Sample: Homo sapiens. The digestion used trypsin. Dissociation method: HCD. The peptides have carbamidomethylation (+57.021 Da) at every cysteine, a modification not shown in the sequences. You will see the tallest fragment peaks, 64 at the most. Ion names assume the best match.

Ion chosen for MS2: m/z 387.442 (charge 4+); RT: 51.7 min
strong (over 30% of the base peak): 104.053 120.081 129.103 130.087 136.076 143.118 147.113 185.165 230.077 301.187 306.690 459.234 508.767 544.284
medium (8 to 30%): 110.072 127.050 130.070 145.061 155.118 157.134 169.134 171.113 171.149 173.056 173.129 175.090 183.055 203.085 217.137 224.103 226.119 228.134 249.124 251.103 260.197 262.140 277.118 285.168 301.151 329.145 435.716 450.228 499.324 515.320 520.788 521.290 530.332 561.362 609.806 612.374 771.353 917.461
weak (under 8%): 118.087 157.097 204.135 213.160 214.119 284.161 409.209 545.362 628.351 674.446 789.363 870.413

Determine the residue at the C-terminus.
K (lysine).

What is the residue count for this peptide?
Length: 15 residues.

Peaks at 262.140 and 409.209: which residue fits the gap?
Spacing 147.069 -> phenylalanine (F), residue mass 147.068.

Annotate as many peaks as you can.
m/z 147.113: y1
m/z 262.140: y2
m/z 409.209: y3
m/z 917.461: y8
m/z 459.234: y8²⁺
m/z 508.767: y9²⁺
m/z 544.284: y10²⁺
m/z 609.806: y11²⁺
m/z 173.056: b2
m/z 230.077: b3
m/z 329.145: b4
m/z 129.103: y1-H2O
m/z 130.087: y1-NH3
m/z 450.228: y8-H2O²⁺
m/z 145.061: a2
m/z 301.151: a4
m/z 214.119: internal-GGV
m/z 228.134: internal-AVG
m/z 285.168: internal-GAR
m/z 104.053: immonium M
m/z 110.072: immonium H
m/z 120.081: immonium F

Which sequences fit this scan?
N[Deamidated]GGVMAVGARHSFDK
Match probability: 99%

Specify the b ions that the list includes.
b2, b3 and b4.